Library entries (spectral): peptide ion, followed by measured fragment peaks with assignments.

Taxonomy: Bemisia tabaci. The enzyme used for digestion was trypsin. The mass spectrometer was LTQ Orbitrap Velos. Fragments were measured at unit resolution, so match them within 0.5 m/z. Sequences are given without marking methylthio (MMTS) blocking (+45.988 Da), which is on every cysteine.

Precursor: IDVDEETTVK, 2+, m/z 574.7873
183.1: 5
201.2: 7 (a2)
229.2: 20 (b2)
328.4: 8 (b3)
347.6: 6
425.5: 4
428.5: 3
443.4: 9 (b4)
448.4: 13 (y4)
460.9: 20 (y8(2+))
473.4: 3
523.7: 4
526.4: 3
527.2: 4
528.1: 8
529.4: 3
531.4: 3
535.1: 4
539.5: 4
544.1: 5
545.5: 4
547.5: 3
551.6: 3
554.3: 5 (b5-H2O)
556.6: 16
557.3: 19
558.4: 5
559.4: 5 (y5-H2O)
562.1: 4
563.0: 5
563.9: 3
565.0: 10
565.9: 55 (precursor-H2O(2+))
603.0: 6
652.0: 8
656.1: 4
659.8: 3
664.1: 3
680.0: 18
681.0: 6
685.6: 4
691.8: 10
692.4: 4
698.1: 52
701.2: 6 (b6)
703.3: 4
704.0: 9
706.4: 25 (y6)
707.5: 6 (y6 M+1)
713.4: 6
719.1: 7
726.5: 3
741.6: 5
784.3: 3
821.4: 69 (y7)
822.3: 17 (y7 M+1)
876.4: 4
888.4: 4
920.4: 100 (y8)
921.4: 27 (y8 M+1)
984.3: 3
1002.4: 3 (b9)
1035.3: 23 (y9)
1036.4: 8 (y9 M+1)
ID confidence: 99%

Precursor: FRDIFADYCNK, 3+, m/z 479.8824
251.2: 6
287.4: 8
326.5: 67
327.2: 12
340.5: 33 (b5(2+))
345.0: 28 (y5(2+))
353.2: 9
362.1: 82
366.8: 5
371.5: 7
376.0: 62 (b6(2+))
377.6: 6
379.6: 9
380.5: 59 (y6(2+))
393.4: 5
410.4: 51
419.5: 15
422.2: 4
424.4: 4
428.3: 6
433.4: 58 (b7(2+))
451.4: 6
453.8: 22 (y7(2+))
457.5: 6
458.5: 4
461.3: 5
462.3: 14
463.2: 4
465.0: 4
468.4: 33
469.2: 5
470.2: 5
471.1: 17
500.8: 12
514.8: 46 (b8(2+))
522.0: 16
532.2: 33 (b4)
533.4: 5 (b4 M+1)
556.3: 5
557.4: 5
565.4: 43
566.3: 12
573.2: 57 (y4)
574.2: 5 (y4 M+1)
594.2: 8
603.3: 6
614.7: 5
615.5: 6
637.3: 9
646.6: 13 (b10(2+))
670.3: 5
679.3: 67 (b5)
680.3: 11 (b5 M+1)
686.3: 10
687.5: 5
688.2: 100 (y5)
689.2: 17 (y5 M+1)
741.2: 8 (y6-H2O)
742.2: 4
750.4: 23 (b6)
751.5: 7 (b6 M+1)
759.2: 64 (y6)
760.2: 7 (y6 M+1)
865.4: 8 (b7)
ID confidence: 99%

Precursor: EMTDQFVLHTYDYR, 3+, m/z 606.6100
243.2: 3
338.5: 23
339.5: 3
344.4: 5
345.4: 3
408.4: 7
428.0: 16 (y6(2+))
441.2: 3
453.4: 6
459.3: 7
475.4: 3
484.4: 26 (y7(2+))
485.3: 3
501.4: 3
514.3: 10
520.1: 38 (y12(3+))
525.8: 3
533.9: 47 (y8(2+))
534.8: 5
542.0: 3
543.8: 3
552.9: 5
557.9: 3
569.2: 3
575.3: 5
587.1: 13 (b5-H2O)
588.7: 19
589.3: 10
594.8: 100
598.4: 5
616.3: 3 (y4)
662.7: 6
663.5: 3
665.4: 4
671.5: 24 (y10(2+))
672.4: 3
674.4: 4
679.3: 3
688.4: 10
711.5: 3
717.4: 6 (y5)
720.2: 4
721.0: 3
722.9: 3
729.0: 30 (y11(2+))
729.8: 3
731.9: 3
734.2: 17 (b6-H2O)
735.3: 6
740.9: 9 (b12(2+))
769.5: 4
770.6: 5
779.5: 33 (y12(2+))
780.3: 3
788.0: 13
789.0: 4
790.2: 11
791.0: 3
801.3: 8
833.2: 9
876.3: 10
877.5: 4
946.2: 4
1005.4: 6
ID confidence: 99%